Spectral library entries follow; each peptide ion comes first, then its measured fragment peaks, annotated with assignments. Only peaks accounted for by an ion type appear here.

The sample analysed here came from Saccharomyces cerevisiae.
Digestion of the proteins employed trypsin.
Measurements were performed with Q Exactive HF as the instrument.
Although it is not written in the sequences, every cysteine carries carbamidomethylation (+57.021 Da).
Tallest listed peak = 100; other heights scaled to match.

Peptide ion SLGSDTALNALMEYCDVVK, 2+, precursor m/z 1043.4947
[173.128,100] (a2)
[439.128,68] (internal YCD)
[201.123,55] (b2)
[299.172,53] (internal ALN)
[783.370,48] (y6)
[620.306,46] (y5)
[1156.541,42] (y9)
[375.132,37] (internal CDV)
[276.065,35] (internal CD)
[246.181,33] (y2)
[460.276,32] (y4)
[912.416,30] (y7)
[258.145,28] (b3)
[1342.619,27] (y11 13C)
[261.090,27] (internal ME)
[147.113,25] (y1)
[240.134,23] (b3-H2O)
[1455.708,23] (y12 13C)
[373.171,23] (internal LGSD)
[1341.616,22] (y11)
[217.082,22] (internal DT)
[1454.697,21] (y12)
[324.101,21] (internal YC)
[1227.575,21] (y10)
[345.249,20] (y3)
[568.171,19] (internal EYCD)
[424.153,19] (internal MEY)
[538.197,18] (internal YCDV)
[361.135,17] (internal GSDT)
P(correct): 98%

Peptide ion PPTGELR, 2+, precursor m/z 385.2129
[70.066,100] (imm(P))
[86.097,33] (imm(L/I))
[175.119,31] (y1)
[74.061,17] (imm(T))
[288.203,15] (y2)
[158.092,9] (y1-NH3)
[474.266,7] (y4)
[575.312,7] (y5)
[672.369,5] (y6)
[336.687,4] (y6++)
P(correct): 99%